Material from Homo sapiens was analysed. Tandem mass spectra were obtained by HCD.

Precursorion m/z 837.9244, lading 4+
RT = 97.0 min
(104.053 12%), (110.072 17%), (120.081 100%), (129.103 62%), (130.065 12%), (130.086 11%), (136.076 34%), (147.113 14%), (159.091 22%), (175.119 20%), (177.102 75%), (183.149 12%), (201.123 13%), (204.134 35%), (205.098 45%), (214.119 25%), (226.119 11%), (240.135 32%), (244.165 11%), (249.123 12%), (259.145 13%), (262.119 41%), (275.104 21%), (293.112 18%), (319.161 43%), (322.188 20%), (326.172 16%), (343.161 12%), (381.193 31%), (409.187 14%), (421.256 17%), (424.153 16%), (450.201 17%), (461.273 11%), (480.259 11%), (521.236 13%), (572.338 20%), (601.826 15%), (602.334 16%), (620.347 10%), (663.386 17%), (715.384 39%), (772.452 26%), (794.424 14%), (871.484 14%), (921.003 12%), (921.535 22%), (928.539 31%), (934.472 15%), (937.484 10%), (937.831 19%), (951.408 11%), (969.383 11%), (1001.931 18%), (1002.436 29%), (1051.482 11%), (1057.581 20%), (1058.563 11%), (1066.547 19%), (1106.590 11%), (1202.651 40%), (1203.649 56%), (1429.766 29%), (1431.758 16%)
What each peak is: 175.12 [y1 +R], 572.34 [y4 +FHI], 772.45 [y6 +TV], 928.54 [y8 +GV], 1057.58 [y9 +E], 1429.77 [y13], 715.38 [y13++], 322.19 [b3 +ALH], 421.26 [b4 +V], 663.39 [b6 +LE], 794.42 [b7 +M], 1066.55 [b10 +SAN], 934.47 [b9-H2O], 226.12 [int. PGA], 326.17 [int. PLD], 343.16 [int. LDN], 104.05 [immonium M], 110.07 [immonium H], 120.08 [immonium F]
Matches:
1) ALHVLEMSANPLDNN(deam)GIEPGAFEGVTVFHIR (70%)
2) ALHVLEMSANPLDN(deam)NGIEPGAFEGVTVFHIR (15%)
3) something else (15%)
Too few site-determining ions to place the modification firmly.
Protein: Asporin (ASPN, Q9BXN1); Organism: Homo sapiens